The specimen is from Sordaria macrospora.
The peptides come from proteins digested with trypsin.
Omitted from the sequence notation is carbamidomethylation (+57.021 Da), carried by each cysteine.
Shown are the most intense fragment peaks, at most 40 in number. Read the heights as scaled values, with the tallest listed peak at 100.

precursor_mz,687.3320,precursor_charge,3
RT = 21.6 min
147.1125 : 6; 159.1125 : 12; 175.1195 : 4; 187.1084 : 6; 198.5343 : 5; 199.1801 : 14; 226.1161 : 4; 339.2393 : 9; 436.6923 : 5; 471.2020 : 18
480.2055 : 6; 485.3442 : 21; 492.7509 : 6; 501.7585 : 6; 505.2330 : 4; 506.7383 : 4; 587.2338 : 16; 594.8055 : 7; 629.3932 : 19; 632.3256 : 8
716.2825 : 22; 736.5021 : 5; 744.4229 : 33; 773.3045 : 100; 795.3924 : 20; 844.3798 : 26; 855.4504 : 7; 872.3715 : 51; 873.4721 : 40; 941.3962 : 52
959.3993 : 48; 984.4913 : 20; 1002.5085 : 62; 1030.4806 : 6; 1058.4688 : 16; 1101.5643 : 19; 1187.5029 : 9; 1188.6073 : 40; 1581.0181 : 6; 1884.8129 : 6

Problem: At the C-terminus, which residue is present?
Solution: Lysine, K.

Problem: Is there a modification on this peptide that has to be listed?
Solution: No.

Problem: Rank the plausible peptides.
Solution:
1. RAEDDEGVSVEEDGSPLKK	0.99

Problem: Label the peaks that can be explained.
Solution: 147.11 (y1+), 159.11 (internal-VS-CO), 187.11 (internal-VS), 339.24 (internal-PLK), 436.69 (b8++), 471.20 (b9-H2O++), 480.21 (b9++), 485.34 (y4+), 492.75 (y9-H2O++), 501.76 (y9++), 587.23 (b5+), 594.81 (y11++), 629.39 (y6+), 716.28 (b6+), 744.42 (y7+), 773.30 (b7+), 844.38 (a8+), 855.45 (y8-H2O+), 872.37 (b8+), 873.47 (y8+), 941.40 (b9-H2O+), 959.40 (b9+), 984.49 (y9-H2O+), 1002.51 (y9+), 1030.48 (a10+), 1058.47 (b10+), 1101.56 (y10+), 1187.50 (b11+), 1188.61 (y11+)

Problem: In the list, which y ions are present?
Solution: y1, y4, y6, y7, y8, y9, y10 and y11.

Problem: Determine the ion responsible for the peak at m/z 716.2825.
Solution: The ion observed at m/z 716.2825 is b6+. It represents the first 6 residues (RAEDDE), charge 1+.